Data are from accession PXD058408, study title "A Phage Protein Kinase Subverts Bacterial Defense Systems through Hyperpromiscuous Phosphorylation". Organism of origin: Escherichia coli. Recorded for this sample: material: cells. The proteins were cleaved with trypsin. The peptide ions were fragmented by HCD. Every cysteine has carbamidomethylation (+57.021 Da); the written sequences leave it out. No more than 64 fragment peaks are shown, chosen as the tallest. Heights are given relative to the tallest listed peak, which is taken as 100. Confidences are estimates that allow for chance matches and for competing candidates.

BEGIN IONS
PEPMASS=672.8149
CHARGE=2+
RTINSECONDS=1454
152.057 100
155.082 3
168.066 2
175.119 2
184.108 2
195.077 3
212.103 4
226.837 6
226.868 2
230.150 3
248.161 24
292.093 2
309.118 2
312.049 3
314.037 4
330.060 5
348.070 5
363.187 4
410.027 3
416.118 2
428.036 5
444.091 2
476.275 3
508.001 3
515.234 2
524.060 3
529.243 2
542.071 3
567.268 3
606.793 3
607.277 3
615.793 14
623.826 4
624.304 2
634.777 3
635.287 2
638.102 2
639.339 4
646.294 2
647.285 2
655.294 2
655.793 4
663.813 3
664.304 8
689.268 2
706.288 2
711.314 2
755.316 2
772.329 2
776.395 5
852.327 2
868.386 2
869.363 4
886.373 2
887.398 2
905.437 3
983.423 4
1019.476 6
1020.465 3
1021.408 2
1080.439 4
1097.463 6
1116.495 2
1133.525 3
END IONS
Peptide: NPNNEHYLDTK 0.99
Modified residues: none | Monoisotopic mass: 1343.6106 Da | Precursor mass error: +3.5 ppm | Bond coverage: 9 of 10 | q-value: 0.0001 | Taxon: Escherichia coli
Ion assignments: [(248.16, "y2"), (363.19, "y3"), (476.28, "y4"), (639.34, "y5"), (776.40, "y6"), (905.44, "y7"), (1019.48, "y8"), (1133.53, "y9"), (567.27, "y9(2+)"), (615.79, "y10(2+)"), (212.10, "b2"), (706.29, "b6"), (869.36, "b7"), (1097.46, "b9"), (230.15, "y2-18"), (1116.50, "y9-17"), (606.79, "y10-18(2+)"), (607.28, "y10-17(2+)"), (195.08, "b2-17"), (309.12, "b3-17"), (689.27, "b6-17"), (852.33, "b7-17"), (1080.44, "b9-17"), (184.11, "a2"), (663.81, "precursor-18(2+)"), (664.30, "precursor-17(2+)"), (529.24, "int. HYLD"), (755.32, "int. PNNEHY")]